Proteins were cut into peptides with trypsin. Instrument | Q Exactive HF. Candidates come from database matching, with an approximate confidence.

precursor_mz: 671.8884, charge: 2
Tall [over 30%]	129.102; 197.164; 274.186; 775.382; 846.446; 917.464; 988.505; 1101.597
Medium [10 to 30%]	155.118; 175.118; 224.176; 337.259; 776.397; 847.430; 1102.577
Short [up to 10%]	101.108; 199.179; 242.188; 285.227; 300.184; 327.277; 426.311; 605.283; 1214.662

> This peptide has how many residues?
It has 13 residues.

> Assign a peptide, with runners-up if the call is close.
KILAAAGISEDVR
Chance of being right: 0.99
Lower-ranked matches: none found

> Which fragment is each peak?
a1 (101.108); y1 (175.118); b2-H2O (224.176); b2 (242.188); y2 (274.186); a3 (327.277); b3-H2O (337.259); b4 (426.311); y5 (605.283); y7 (775.382); y8 (846.446); y9 (917.464); y10 (988.505); y11 (1101.597); y12 (1214.662)

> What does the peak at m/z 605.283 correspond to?
m/z 605.283 is y5: the last 5 residues (SEDVR), charge 1+.

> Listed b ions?
b2 and b4.

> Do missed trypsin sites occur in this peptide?
Yes, 1; the enzyme did not cut after K1.